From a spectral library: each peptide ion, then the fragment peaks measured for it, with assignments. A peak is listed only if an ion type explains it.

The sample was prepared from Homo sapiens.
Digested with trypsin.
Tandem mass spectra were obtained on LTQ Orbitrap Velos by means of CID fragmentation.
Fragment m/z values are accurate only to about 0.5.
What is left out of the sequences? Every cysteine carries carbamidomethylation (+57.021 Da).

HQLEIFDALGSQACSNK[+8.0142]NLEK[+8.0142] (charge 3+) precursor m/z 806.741
[540.3,15] y9++
[676.5,23] y12++
[761.3,29] y6+ or y20+++
[768.6,30] y14++ or b6+
[883.4,27] b7+
[884.4,20] b7+ 13C
[899.3,30] y16++
[954.2,55] b8+ or b17++
[1008.4,22] y8+
[1020.5,31] y18++
[1067.5,25] b9+
[1077.2,100] y19++
[1079.4,35] y9+
[1080.4,18] y9+ 13C
[1141.2,25] y20++
[1351.7,17] y12+
Confidence: confident, 99%

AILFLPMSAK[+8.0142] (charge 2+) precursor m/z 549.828
[185.1,17] b2+
[298.2,27] b3+
[417.3,17] a4+
[444.3,8] y4+
[445.3,27] b4+
[446.4,8] b4+ 13C
[457.8,72] y8++
[654.3,100] y6+
[801.4,91] y7+
[802.4,30] y7+ 13C
[914.5,83] y8+
[915.5,39] y8+ 13C
Confidence: confident, 99%